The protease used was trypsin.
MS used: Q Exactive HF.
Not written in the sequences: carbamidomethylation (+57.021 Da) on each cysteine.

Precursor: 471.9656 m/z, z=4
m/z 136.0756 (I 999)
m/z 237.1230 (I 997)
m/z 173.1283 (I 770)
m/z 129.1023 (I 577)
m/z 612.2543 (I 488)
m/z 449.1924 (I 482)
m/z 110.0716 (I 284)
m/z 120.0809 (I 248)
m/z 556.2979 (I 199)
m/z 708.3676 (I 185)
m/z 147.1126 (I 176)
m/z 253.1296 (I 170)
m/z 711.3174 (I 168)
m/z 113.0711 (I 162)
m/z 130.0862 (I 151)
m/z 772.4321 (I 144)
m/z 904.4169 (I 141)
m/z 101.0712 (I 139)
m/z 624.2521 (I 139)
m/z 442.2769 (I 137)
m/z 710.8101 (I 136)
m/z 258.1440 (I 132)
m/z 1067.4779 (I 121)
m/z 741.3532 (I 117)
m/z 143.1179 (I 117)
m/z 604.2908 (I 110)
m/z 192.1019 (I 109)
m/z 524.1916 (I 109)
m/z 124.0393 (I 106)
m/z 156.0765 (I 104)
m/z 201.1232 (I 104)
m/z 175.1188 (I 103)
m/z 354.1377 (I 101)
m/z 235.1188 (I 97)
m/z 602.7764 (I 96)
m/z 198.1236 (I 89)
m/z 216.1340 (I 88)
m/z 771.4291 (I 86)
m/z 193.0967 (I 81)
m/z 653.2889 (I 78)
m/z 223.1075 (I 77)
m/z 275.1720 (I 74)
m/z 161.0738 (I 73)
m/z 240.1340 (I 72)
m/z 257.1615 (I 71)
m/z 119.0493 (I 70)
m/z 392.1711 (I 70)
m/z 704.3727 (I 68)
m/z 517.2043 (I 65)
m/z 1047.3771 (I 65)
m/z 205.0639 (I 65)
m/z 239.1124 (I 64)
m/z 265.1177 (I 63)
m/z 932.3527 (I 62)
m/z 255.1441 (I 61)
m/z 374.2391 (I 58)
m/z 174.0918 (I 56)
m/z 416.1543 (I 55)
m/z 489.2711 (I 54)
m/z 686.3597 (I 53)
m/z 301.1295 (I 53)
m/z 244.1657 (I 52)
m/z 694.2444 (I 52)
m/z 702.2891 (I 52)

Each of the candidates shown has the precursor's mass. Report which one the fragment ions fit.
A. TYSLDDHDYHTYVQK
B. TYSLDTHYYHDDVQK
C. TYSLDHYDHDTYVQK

Answer: B
For the b and y ions, the match counts are 7 for A, 12 for B and 7 for C.

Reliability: 99%
Marked peaks: {"Imm-Q": 101.07, "Imm-H": 110.07, "y1-H2O": 129.10, "y1-NH3": 130.09, "Imm-Y": 136.08, "y1": 147.11, "a2": 237.12, "y2-H2O": 257.16, "y2-NH3": 258.14, "b2": 265.12, "y2": 275.17, "DTH internal": 354.14, "y3": 374.24, "YHD internal": 416.15, "y4": 489.27, "DTHY internal": 517.20, "y9++": 602.78, "y5": 604.29, "y10++": 653.29, "y11-NH3++": 702.29, "y11++": 710.81, "y11++ iso1": 711.32, "y6": 741.35, "y7": 904.42, "y8": 1067.48}